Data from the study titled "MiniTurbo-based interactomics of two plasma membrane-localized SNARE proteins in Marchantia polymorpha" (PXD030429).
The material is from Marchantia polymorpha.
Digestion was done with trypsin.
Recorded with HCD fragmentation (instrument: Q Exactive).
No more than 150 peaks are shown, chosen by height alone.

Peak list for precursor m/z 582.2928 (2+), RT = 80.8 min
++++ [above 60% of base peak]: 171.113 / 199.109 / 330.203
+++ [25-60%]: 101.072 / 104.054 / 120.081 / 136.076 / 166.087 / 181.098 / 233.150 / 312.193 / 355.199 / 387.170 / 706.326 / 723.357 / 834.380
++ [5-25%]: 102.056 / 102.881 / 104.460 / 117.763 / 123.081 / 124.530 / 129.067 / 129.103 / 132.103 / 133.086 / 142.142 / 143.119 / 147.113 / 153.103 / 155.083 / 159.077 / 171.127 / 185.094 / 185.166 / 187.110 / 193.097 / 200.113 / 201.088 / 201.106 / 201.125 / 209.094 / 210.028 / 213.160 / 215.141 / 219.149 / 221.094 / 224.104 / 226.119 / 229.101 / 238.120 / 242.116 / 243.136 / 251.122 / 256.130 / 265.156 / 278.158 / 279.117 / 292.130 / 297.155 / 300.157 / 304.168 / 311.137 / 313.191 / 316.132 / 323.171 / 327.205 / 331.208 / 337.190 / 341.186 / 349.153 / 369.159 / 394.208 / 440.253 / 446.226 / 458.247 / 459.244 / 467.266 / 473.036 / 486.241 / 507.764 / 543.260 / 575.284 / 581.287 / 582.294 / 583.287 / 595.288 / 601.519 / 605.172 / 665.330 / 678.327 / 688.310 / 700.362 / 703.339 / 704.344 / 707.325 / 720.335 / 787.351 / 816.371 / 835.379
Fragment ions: 132.10 y1 +L, 233.15 y2 +T, 330.20 y3 +P, 229.10 b2 +MP, 316.13 b3 +S, 387.17 b4 +A, 486.24 b5 +V, 543.26 b6 +G, 706.33 b7 +Y, 834.38 b8 +Q, 215.14 y2-18, 312.19 y3-18, 440.25 y4-18, 369.16 b4-18, 688.31 b7-18, 816.37 b8-18, 201.11 a2, 458.25 a5, 678.33 a7, 582.29 p(2+), 238.12 internal PSA-18, 256.13 internal PSA, 349.15 internal GYQ, 355.20 internal PSAV, 575.28 internal PSAVGY, 101.07 imm Q, 104.05 imm M, 136.08 imm Y, 331.21 y3+i, 707.33 b7+i, 835.38 b8+i
Putative IDs:
* MPSAVGYQPTL, probability 0.99
Mods: none
Monoisotopic mass: 1162.5692 Da
Backbone bonds with an ion: 9 of 10
Order taken from the database: M1-P2